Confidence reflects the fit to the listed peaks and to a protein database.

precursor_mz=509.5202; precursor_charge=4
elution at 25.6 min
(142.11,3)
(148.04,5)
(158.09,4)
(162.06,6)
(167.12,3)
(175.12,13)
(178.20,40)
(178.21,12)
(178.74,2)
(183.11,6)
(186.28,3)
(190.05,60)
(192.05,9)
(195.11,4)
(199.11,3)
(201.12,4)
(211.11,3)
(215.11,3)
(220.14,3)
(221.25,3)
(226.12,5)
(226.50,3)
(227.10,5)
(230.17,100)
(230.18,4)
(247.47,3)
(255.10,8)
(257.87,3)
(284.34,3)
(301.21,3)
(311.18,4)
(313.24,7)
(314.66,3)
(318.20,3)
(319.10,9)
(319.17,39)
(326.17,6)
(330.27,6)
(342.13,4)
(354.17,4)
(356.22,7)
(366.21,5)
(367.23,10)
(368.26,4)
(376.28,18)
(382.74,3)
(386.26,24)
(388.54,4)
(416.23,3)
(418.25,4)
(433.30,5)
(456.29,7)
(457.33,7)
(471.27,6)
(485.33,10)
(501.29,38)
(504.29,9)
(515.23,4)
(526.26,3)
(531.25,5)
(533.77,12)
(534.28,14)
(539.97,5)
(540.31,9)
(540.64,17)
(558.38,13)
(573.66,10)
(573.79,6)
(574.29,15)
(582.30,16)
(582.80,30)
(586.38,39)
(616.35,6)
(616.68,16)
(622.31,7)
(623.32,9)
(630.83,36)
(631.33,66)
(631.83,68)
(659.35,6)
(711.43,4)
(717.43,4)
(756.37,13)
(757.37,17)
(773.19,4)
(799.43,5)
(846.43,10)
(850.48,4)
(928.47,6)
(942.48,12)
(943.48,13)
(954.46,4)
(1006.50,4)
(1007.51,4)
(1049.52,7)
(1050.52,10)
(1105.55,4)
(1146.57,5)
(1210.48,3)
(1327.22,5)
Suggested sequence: [Acetyl]-M[Oxidation]EVK[TMT6plex]PPPGRPQPDSGR (prob. 99%)
Modified residues: acetylation on the N-terminus, oxidation on M1 and a TMT 6/10/11-plex tag on K4; Calculated mass: 2034.0519 Da; Precursor mass error: -0.1 ppm; Matched intensity: 38%; Cleavages seen: 10 of 15; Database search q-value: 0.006; Protein's organism: Mus musculus; Order not fixed by the main ion series: P7-R9, P10-Q11, P12-D13, S14-G15
Labelled peaks: 230.17 -> tag ion; 190.05 -> b1; 586.38 -> int EVK[TMT6plex]; 319.17 -> y3; 630.83 -> y12++; 582.30 -> y11++; 534.28 -> y10++ 13C; 756.37 -> y7; 175.12 -> y1; 533.77 -> y10++; 319.10 -> b2; 255.10 -> b2-CH4SO; 1049.52 -> y10-NH3; 622.31 -> y12-NH3++; 162.06 -> a1; 573.79 -> y11-NH3++; 1146.57 -> y11-NH3; 531.25 -> y5; 539.97 -> y13+++; 354.17 -> b3-CH4SO; 850.48 -> y14-NH3++; 311.18 -> int PGR; 388.54 -> y11+++; 158.09 -> y1-NH3; 215.11 -> y2-NH3

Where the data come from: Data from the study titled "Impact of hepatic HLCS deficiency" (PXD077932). Organism: Mus musculus. Sample details: run type: fraction series; material: liver; genotype: Hlcs floxed; time: 24 h fasted; tmt mix: eGFP-injected control and iCre-injected Hlcs liver knockout; fraction: 7. Digestion of the proteins employed trypsin. Instrument: Orbitrap Fusion Lumos (fragmentation by HCD).